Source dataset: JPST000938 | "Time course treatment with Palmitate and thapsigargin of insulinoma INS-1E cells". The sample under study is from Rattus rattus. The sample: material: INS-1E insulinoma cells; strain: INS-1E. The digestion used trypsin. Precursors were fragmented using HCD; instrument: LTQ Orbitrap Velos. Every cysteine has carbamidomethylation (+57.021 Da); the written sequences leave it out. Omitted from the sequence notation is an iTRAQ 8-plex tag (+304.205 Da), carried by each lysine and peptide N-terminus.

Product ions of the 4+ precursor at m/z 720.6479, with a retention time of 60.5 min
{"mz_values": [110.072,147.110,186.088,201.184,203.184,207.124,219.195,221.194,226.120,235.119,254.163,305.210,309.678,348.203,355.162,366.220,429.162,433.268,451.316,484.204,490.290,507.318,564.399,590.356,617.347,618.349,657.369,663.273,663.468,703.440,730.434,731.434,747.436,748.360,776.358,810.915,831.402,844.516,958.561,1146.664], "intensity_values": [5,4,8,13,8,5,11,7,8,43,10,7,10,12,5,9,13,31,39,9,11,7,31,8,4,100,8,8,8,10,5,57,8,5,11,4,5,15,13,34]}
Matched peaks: y1 451.316, y2 564.399, y3 663.468, y7 1146.664, y10^2+ 747.436, b1 433.268, b2 490.290, b3 618.349, b4 731.434, b5 844.516, b6 958.561, b12^2+ 810.915, a3 590.356, a4 703.440, int. GQ 186.088, int. PH-CO 207.124, int. PQ 226.120, int. PH 235.119, int. PHL 348.203, int. PQE 355.162, int. PSED 429.162, int. PQEE 484.204, int. PSEDPH 663.273, imm H 110.072, whole tag 305.210
Best hit: QGQIINPSEDPHLPQEEVLK [99%]
PTMs: only the fixed ones
Chemical formula: C113[13C]14H207N33[15N]2O40
Theoretical neutral mass: 2878.5650 Da
Error: -0.9 ppm
Share of listed intensity explained: 81%
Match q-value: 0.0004
Source protein: 2-oxoisovalerate dehydrogenase subunit alpha, mitochondrial (Bckdha, P11960)
Neutral mass: 2878.562 Da
Residues whose order the peaks leave open: P7-D10, P11-H12, P14-E17